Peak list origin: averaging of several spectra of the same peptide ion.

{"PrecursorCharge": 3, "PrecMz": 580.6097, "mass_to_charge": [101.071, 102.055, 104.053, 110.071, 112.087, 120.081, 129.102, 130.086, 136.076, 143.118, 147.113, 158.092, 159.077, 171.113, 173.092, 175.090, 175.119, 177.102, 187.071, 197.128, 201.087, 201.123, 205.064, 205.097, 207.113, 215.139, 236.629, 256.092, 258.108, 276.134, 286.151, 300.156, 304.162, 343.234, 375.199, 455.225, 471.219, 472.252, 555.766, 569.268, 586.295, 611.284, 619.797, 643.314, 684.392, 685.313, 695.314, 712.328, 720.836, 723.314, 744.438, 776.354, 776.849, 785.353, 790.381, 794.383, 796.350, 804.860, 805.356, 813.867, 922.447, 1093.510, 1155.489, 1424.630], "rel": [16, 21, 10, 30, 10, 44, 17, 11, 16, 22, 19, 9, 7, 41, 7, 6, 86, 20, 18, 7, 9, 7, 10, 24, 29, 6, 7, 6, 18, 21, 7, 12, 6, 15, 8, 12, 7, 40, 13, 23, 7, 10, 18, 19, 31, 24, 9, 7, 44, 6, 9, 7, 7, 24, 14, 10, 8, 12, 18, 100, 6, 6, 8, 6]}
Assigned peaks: 175.119 is y1; 304.162 is y2; 375.199 is y3; 472.252 is y4; 236.629 is y4^2; 586.295 is y5; 643.314 is y6; 790.381 is y7; 785.353 is y14^2; 813.867 is y15^2; 171.113 is b2; 723.314 is b7; 158.092 is y1-17; 286.151 is y2-18; 455.225 is y4-17; 569.268 is y5-17; 776.354 is y14-18^2; 776.849 is y14-17^2; 804.860 is y15-18^2; 805.356 is b8-17; 143.118 is a2; 695.314 is a7; 173.092 is int(AE-28); 177.102 is int(FG-28); 201.087 is int(AE); 205.097 is int(FG); 276.134 is int(QF); 101.071 is imm. Q; 102.055 is imm. E; 104.053 is imm. M; 112.087 is imm. R-17; 120.081 is imm. F
Proposed peptide: LGEAMQAVQFGNPAER with a sodium ion in place of a proton (+21.982 Da); the site is not settled
Probability: 0.99
Source protein: Lactaldehyde dehydrogenase (aldA, P25553)
Location: 305-320
Taxon: Escherichia coli

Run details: The sample derives from Escherichia coli. Ions fragmented via HCD.